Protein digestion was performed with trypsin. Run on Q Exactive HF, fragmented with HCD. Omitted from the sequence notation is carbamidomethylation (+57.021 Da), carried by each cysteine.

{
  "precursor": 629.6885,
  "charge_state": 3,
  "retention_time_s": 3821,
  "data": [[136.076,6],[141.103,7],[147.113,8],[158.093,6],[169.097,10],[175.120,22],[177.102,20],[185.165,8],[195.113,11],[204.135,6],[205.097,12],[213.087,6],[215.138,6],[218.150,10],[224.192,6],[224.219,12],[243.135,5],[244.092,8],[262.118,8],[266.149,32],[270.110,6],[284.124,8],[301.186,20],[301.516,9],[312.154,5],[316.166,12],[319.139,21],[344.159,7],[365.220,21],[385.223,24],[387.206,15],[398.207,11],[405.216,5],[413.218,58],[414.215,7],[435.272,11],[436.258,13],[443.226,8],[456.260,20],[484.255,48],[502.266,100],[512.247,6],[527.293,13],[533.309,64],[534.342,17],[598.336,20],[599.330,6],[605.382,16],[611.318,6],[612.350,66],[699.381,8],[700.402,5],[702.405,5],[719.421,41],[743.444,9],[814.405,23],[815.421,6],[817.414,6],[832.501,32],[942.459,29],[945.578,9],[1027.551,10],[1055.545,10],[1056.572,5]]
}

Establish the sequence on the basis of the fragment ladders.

The precursor ion (m/z 629.6885, charge 3+) has a neutral mass of 1886.044 Da.

Series: y; read from: C-terminus; start: water plus a proton (19.018):
y1 175.120: +156.102 = R
y3 435.272: +260.152 = a mass that would fit F + L/I
y4 534.342: +99.070 = V
y5 605.382: +71.040 = A
y6 719.421: +114.039 = N
y7 832.501: +113.080 = L/I
y8 945.578: +113.077 = L/I
Step from the final y ion to the whole peptide (MH+): 941.47 = a gap, left open

b series, N-terminal residue first, counted from a proton (1.007):
b? 414.215: +413.208 = a gap, left open
b? 527.293: +113.078 = L/I
b? 598.336: +71.043 = A
b? 699.381: +101.045 = T
b? 814.405: +115.024 = D
b? 942.459: +128.054 = Q
b? 1055.545: +113.086 = L/I

Reading, N- to C-terminus: <413.208>LATDQLLNAV<260.152>R (unresolved stretches are given as masses). Each L may be isoleucine.

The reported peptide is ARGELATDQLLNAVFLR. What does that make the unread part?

413.208 Da is ARGE, whose residues add up to 413.202.
260.152 Da is FL, whose residues add up to 260.152.
Whole peptide: calculated 1886.037 Da, measured 1886.044.

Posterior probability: 0.99
Assigned peaks:
* 719.421 = y6
* 832.501 = y7
* 942.459 = b9
* 814.405 = b8
* 175.120 = y1
* 598.336 = b6
* 456.260 = RGEL internal
* 534.342 = y4
* 605.382 = y5
* 527.293 = b5
* 435.272 = y3
* 1027.551 = a10
* 1055.545 = b10
* 945.578 = y8
* 699.381 = b7
* 414.215 = b4
* 158.093 = y1-NH3
* 702.405 = y6-NH3